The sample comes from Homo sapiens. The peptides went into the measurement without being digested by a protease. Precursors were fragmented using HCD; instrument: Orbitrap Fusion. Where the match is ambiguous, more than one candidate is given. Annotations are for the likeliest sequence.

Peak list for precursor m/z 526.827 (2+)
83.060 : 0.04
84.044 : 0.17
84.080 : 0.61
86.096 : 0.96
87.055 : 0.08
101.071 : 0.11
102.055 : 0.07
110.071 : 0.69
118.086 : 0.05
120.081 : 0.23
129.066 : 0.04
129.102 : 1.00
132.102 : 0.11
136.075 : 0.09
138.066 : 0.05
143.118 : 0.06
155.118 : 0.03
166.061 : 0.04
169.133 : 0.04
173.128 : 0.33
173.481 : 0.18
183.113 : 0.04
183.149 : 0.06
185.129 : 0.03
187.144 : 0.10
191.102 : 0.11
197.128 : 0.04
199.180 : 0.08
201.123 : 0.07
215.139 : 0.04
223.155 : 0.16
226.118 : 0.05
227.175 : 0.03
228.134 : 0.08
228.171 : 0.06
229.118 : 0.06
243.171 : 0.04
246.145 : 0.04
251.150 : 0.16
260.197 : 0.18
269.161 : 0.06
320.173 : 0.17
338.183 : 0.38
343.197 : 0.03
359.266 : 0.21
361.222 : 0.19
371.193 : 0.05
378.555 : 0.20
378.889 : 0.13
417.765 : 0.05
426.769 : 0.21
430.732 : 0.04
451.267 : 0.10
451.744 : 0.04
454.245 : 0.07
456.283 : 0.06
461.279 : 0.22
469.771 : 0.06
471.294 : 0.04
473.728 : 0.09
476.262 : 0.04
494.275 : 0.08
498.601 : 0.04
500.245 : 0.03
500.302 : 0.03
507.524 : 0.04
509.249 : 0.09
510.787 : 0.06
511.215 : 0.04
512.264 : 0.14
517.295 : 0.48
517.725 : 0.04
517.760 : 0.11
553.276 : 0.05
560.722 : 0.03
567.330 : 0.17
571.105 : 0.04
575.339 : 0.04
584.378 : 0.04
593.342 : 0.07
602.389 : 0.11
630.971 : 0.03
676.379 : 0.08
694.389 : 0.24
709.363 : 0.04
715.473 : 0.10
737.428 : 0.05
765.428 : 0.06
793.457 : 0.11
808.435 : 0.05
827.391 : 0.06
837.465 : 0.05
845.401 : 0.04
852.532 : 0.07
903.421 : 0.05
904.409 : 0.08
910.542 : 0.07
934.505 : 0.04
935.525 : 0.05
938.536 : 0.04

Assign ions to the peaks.
y(1) at 132.102 | y(2) at 260.197 | y(3) at 359.266 | y(5) at 602.389 | y(6) at 715.473 | y(7) at 852.532 | y(7) 2+ at 426.769 | b(2) at 201.123 | b(3) at 338.183 | b(4) at 451.267 | b(6) at 694.389 | b(7) at 793.457 | b(8) 2+ at 461.279 | y(2)-NH3 at 243.171 | y(4)-H2O at 456.283 | y(5)-H2O at 584.378 | y(7)-H2O 2+ at 417.765 | b(2)-H2O at 183.113 | b(3)-H2O at 320.173 | b(6)-H2O at 676.379 | a(2) at 173.128 | int. KDV at 343.197 | int. KDVK at 471.294 | int. HIKD at 494.275 | imm(K-NH3) at 84.080 | imm(L/I) at 86.096 | imm(H) at 110.071

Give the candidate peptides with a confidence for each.
SLHIKDVKL [99%]

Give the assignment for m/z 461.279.
Ion b(8) 2+ is the peak at m/z 461.279: the first 8 residues (SLHIKDVK), charge 2+.

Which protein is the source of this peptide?
Neural cell adhesion molecule 2 (NCAM2, O15394), residues 364 to 372.

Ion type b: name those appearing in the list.
b2, b3, b4, b6, b7 and b8.

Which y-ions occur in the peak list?
y1, y2, y3, y5, y6 and y7.